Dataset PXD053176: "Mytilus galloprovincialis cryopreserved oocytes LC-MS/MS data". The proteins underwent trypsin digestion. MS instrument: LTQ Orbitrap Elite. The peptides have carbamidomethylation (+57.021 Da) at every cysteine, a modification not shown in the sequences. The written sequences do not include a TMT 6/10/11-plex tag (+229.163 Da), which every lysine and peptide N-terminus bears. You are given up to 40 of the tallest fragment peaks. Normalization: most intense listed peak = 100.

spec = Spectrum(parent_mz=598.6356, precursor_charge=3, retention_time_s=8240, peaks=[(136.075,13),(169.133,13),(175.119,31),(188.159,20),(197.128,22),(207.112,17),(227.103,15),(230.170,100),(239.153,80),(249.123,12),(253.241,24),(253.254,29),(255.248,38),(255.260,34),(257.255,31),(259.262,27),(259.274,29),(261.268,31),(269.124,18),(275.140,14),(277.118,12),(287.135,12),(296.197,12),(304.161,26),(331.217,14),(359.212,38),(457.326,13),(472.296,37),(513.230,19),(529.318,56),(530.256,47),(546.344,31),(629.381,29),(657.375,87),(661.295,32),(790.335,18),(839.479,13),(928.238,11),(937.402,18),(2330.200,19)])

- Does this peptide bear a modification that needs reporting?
  Modifications to report: none.

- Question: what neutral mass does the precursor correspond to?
  The m/z less the proton mass (1.00728), all multiplied by 3, is 1792.885 Da.

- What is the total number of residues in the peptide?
  Residue count: 13.

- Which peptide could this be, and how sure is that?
  EIGQLSFEMPEER
Conf.: 0.99

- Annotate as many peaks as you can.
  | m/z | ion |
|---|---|
| 175.119 | y1 |
| 230.170 | tag ion |
| 287.135 | y2-NH3 |
| 304.161 | y2 |
| 331.217 | a1 |
| 359.212 | b1 |
| 472.296 | b2 |
| 513.230 | y4-NH3 |
| 529.318 | b3 |
| 530.256 | y4 |
| 629.381 | a4 |
| 657.375 | b4 |
| 661.295 | y5 |
| 790.335 | y6 |
| 839.479 | b6-H2O |
| 937.402 | y7 |

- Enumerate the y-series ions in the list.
  y1, y2, y4, y5, y6 and y7.

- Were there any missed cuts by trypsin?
  Zero.